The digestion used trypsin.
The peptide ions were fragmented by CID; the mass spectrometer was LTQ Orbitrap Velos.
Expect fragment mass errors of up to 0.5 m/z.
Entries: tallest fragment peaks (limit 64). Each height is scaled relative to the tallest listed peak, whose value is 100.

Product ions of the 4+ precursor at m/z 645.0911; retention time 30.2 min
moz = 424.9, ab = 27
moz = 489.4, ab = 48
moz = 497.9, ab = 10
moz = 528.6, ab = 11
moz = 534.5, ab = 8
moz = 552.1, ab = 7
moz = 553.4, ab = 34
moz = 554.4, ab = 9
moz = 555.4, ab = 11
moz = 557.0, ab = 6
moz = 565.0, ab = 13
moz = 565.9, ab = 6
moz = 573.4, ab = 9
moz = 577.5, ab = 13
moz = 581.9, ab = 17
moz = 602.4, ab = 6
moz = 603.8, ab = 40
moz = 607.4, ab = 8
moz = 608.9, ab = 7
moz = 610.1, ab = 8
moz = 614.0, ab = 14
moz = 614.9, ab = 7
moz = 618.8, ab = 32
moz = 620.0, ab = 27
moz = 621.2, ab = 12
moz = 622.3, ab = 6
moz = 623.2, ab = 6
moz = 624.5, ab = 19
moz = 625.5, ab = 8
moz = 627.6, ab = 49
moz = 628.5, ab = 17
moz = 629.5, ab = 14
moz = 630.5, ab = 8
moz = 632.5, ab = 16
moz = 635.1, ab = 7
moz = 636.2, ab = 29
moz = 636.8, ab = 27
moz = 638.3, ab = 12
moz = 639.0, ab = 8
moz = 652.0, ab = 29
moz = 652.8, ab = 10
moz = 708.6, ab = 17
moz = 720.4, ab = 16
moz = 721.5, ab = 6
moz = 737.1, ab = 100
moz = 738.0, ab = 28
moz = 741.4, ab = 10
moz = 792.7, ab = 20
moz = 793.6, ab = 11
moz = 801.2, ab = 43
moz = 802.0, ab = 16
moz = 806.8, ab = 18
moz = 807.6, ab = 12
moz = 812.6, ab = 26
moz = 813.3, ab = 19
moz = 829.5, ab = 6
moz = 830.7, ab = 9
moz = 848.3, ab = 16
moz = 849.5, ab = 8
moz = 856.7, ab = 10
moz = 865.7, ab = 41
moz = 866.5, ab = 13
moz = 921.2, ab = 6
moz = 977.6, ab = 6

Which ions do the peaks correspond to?
424.9 = b(9) 2+; 489.4 = b(10) 2+; 553.4 = b(11) 2+; 581.9 = b(12) 2+; 652.0 = y(11) 2+; 708.6 = y(12) 2+; 720.4 = b(8); 721.5 = b(8) isotope; 737.1 = y(13) 2+; 801.2 = y(14) 2+; 865.7 = y(15) 2+; 977.6 = b(10)

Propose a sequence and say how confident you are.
{"AAGRPPVAQEQGIPLQDM[Oxidation]KVEQAK": 0.99}

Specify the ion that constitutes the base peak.
What appears at m/z 737.1 is y(13) 2+, namely the last 13 residues (GIPLQDMKVEQAK), charge 2+.

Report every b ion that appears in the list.
b8, b9, b10, b11 and b12.

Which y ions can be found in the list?
y11, y12, y13, y14 and y15.